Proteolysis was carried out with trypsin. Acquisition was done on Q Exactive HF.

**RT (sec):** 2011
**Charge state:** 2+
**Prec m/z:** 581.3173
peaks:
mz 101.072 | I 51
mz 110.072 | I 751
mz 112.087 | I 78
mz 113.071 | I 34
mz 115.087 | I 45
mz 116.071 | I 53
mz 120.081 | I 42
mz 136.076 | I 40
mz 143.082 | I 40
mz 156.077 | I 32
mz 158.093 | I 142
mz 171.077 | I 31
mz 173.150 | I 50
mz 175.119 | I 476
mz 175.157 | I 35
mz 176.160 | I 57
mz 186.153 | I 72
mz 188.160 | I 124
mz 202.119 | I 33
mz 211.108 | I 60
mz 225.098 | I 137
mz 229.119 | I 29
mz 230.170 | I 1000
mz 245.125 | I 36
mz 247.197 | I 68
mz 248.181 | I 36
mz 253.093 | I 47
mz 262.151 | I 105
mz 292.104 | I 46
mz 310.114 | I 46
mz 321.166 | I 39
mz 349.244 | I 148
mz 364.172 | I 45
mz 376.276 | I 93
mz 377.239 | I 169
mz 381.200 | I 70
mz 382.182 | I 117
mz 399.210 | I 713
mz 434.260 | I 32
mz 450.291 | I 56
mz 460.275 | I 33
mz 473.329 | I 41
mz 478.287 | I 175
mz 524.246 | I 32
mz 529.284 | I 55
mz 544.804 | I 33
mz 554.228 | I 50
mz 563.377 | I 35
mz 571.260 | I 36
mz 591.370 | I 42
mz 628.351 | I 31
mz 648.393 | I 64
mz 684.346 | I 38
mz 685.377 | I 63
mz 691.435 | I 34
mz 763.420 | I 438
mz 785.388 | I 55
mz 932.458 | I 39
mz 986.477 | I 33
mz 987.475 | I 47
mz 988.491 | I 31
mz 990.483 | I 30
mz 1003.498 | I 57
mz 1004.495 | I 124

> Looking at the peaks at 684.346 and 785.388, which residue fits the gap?
Subtraction gives 101.042, which matches the residue mass of threonine (T) (101.048).

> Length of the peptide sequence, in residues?
8 residues in total.

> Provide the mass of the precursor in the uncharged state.
1160.620 Da. Working: subtract the proton mass 1.00728 from the m/z, then multiply by 2.

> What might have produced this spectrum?
[TMT6plex]-FTIGDHSR
Probability correct: 99%

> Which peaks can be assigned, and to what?
175.119 = y1; 262.151 = y2; 399.210 = y3; 571.260 = y5; 684.346 = y6; 785.388 = y7; 377.239 = b1; 478.287 = b2; 591.370 = b3; 648.393 = b4; 763.420 = b5; 158.093 = y1-NH3; 245.125 = y2-NH3; 381.200 = y3-H2O; 382.182 = y3-NH3; 554.228 = y5-NH3; 460.275 = b2-H2O; 349.244 = a1; 450.291 = a2; 563.377 = a3; 225.098 = internal HS; 253.093 = internal DH; 310.114 = internal GDH; 110.072 = imm(H); 112.087 = imm(R-NH3); 120.081 = imm(F); 230.170 = intact tag

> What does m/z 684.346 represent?
That peak, m/z 684.346, is y6: the last 6 residues (IGDHSR), charge 1+.

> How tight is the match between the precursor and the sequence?
theoretical_mz=581.3143; error=+5.1 ppm.